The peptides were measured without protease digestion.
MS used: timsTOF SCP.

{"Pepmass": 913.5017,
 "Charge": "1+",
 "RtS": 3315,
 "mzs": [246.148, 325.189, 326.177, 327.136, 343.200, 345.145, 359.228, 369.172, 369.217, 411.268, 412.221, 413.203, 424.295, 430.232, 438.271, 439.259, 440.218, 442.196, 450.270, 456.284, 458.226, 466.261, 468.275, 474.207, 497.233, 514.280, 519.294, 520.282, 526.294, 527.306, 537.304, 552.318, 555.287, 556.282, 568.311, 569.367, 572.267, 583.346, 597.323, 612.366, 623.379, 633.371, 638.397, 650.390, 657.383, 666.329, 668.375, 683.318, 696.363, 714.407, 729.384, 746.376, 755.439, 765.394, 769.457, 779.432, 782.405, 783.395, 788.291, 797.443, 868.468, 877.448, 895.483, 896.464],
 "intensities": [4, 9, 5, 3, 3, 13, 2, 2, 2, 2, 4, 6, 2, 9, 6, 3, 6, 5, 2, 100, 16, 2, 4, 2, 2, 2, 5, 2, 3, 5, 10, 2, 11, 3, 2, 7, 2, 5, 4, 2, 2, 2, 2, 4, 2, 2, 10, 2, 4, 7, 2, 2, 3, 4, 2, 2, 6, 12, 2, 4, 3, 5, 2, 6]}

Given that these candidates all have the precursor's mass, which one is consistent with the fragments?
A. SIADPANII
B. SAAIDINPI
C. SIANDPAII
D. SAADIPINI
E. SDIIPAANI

D, which is SAADIPINI.

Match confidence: 99%
Interpreted peaks: y4+ (456.28) | b5+ (458.23) | b4+ (345.15) | b6+ (555.29) | b7+ (668.38) | a5+ (430.23) | int PIN (325.19) | y5+ (569.37) | precursor-NH3+ (896.46) | b5-H2O+ (440.22) | b8+ (782.41) | y4-H2O+ (438.27) | int DIP (326.18) | y2+ (246.15) | b8-NH3+ (765.39) | b6+ isotope (556.28) | y7+ (755.44) | b4-H2O+ (327.14) | y4-NH3+ (439.26) | y3+ (359.23) | precursor-H2O+ (895.48)